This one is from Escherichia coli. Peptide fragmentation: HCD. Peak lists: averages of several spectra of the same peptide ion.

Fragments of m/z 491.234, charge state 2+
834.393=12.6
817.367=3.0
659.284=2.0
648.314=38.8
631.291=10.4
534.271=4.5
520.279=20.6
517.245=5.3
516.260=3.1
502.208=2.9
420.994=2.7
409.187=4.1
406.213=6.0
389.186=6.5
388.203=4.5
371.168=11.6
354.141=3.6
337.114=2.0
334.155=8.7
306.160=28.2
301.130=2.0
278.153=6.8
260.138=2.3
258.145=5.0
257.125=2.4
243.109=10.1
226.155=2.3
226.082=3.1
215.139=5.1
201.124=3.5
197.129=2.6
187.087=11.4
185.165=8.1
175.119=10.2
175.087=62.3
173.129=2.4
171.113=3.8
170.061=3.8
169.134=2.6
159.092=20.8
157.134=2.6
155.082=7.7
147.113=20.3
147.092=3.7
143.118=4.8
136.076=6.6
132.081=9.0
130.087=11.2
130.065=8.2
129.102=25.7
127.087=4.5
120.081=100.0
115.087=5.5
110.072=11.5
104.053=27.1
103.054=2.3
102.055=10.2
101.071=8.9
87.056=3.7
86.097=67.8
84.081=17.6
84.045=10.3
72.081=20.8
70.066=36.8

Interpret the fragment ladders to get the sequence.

Given a precursor m/z of 491.234 and a charge of 2+, the neutral mass equals 980.453 Da.

Reading from the C-terminal end, the y series starts at water plus a proton (19.018):
y1 147.113: +128.095 = K
y2 278.153: +131.040 = M
y3 406.213: +128.060 = Q
y4 534.271: +128.058 = Q
y5 648.314: +114.043 = N
y6 834.393: +186.079 = W
From: last y ion; to: whole peptide (MH+); difference: 147.07 = F

The assignment is FWNQQMK, and calculation gives its mass as 980.454 Da.

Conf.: very strong
Peak assignments:
mz,ion
84.05,Q-NH3 immonium
84.08,K-NH3 immonium
87.06,N immonium
101.07,Q immonium
104.05,M immonium
120.08,F immonium
129.10,y1-H2O
130.09,y1-NH3
147.11,y1
159.09,W immonium
243.11,NQ internal
257.13,QQ internal
278.15,y2
301.13,WN internal
306.16,a2
334.16,b2
371.17,NQQ internal
388.20,y3-H2O
389.19,y3-NH3
406.21,y3
409.19,y6-NH3++
502.21,NQQM internal
516.26,y4-H2O
517.25,y4-NH3
534.27,y4
631.29,y5-NH3
648.31,y5
834.39,y6